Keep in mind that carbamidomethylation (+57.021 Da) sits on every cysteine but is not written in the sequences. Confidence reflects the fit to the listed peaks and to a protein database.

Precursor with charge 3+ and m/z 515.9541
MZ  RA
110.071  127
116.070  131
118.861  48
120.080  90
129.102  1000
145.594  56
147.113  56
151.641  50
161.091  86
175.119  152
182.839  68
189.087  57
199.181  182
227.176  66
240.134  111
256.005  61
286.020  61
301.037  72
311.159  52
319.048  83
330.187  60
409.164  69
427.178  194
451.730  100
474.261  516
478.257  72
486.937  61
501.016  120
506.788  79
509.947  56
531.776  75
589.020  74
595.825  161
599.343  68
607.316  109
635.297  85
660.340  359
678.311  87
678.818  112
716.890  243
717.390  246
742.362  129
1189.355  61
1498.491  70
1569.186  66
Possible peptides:
  ILEKDKRTQQMR - almost certain
Modifications: none
Elemental formula: C64H116N22O20S
Explained intensity: 37%
Bonds covered: 6 of 11
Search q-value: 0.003
Source protein: DNA-directed RNA polymerase, mitochondrial (POLRMT, O00411)
Protein positions: 125-136
Precursor neutral mass: 1544.840 Da
Peak labels:
175.119 → y1
199.181 → a2
227.176 → b2
474.261 → y7^2
478.257 → y11^3
509.947 → prec-H2O^3
531.776 → y8^2
595.825 → y9^2
599.343 → b5
660.340 → y10^2
716.890 → y11^2
717.390 → y11^2 isotope

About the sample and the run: The study covers Homo sapiens and Mus musculus. Digestion protease: trypsin. The experiment used Q Exactive as its mass spectrometer.